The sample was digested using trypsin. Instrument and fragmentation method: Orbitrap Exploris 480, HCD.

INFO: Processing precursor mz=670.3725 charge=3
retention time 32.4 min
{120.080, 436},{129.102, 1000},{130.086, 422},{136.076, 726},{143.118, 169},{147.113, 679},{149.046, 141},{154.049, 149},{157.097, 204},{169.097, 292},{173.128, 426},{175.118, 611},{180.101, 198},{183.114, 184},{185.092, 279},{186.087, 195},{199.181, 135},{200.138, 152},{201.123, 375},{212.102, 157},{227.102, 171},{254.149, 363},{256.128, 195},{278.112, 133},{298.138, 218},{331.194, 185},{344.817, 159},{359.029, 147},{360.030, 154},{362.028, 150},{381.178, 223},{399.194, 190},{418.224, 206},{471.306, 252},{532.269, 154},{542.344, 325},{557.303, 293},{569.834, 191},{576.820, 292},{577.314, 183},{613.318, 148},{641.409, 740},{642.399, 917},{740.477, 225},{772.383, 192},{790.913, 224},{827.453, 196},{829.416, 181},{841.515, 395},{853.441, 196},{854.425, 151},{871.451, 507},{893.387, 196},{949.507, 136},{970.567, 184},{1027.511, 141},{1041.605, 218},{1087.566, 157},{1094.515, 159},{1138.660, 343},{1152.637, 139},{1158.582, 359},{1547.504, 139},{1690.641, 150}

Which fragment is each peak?
y1 175.118 | b2-NH3 227.102 | b5-H2O(2+) 256.128 | PAE internal 298.138 | y4 471.306 | y5 542.344 | y11(2+) 569.834 | y6 641.409 | y7 740.477 | b8 772.383 | y8 841.515 | b9-H2O 853.441 | b9-NH3 854.425 | b9 871.451 | y9 970.567 | y10 1041.605 | y11 1138.660

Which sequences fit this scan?
KDDVAAATVPAETVVAPAKR 99%

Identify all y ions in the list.
y1, y4, y5, y6, y7, y8, y9, y10 and y11.

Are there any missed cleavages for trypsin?
The sequence shows 2: after K1 and K19.